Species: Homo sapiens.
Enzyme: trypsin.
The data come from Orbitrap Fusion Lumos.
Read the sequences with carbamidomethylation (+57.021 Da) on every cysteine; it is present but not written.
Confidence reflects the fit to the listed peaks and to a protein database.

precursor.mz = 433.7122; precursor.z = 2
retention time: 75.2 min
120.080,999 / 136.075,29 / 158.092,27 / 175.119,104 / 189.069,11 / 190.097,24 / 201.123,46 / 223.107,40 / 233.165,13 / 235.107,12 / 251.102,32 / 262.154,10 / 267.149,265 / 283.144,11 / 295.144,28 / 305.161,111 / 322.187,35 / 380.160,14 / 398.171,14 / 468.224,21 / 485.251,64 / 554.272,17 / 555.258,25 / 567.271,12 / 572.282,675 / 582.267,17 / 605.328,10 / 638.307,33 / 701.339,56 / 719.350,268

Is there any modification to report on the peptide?
No, none to report.

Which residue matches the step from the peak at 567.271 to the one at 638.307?
The spacing of 71.036 matches alanine (A), whose residue mass is 71.037.

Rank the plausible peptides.
  DLANMFR, probability 95%

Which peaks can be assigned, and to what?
[(120.08, "imm(F)"), (158.09, "y(1)-NH3"), (175.12, "y(1)"), (201.12, "a(2)"), (305.16, "y(2)-NH3"), (322.19, "y(2)"), (567.27, "y(4)"), (638.31, "y(5)")]